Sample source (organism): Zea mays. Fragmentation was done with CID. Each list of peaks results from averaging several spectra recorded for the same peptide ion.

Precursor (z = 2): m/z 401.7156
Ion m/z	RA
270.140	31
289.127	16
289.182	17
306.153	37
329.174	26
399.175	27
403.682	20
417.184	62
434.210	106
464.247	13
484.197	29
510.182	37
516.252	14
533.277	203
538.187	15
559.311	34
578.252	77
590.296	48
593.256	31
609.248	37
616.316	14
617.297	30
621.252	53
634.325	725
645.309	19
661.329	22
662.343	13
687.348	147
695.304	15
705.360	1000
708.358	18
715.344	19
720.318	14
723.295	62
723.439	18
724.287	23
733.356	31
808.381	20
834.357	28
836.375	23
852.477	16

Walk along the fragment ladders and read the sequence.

The precursor appears at m/z 401.7156 with charge 2+; its neutral mass is 801.417 Da.

y ions read from the C-terminal end; the starting point is water plus a proton (19.018):
y2 306.153: +287.135 = tentatively M + R, or T + W, order unknown
y3 434.210: +128.057 = Q
y4 533.277: +99.067 = V
y5 634.325: +101.048 = T
y6 705.360: +71.035 = A
From the final y ion to the full peptide (MH+): 97.06 = P

The steps fix PATVQ(287.135 Da), where a mass stands for residues that they leave open.

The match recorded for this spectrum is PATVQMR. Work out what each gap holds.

Gap 287.135 -> MR (287.142)
The peptide's calculated mass is 801.417 Da.

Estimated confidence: 99%
Annotated peaks: 306.15: y2 +MR, 434.21: y3 +Q, 533.28: y4 +V, 634.33: y5 +T, 705.36: y6 +A, 270.14: b3 +PAT, 289.13: y2-17, 417.18: y3-17, 516.25: y4-17, 616.32: y5-18, 617.30: y5-17, 687.35: y6-18, 329.17: int(TVQ)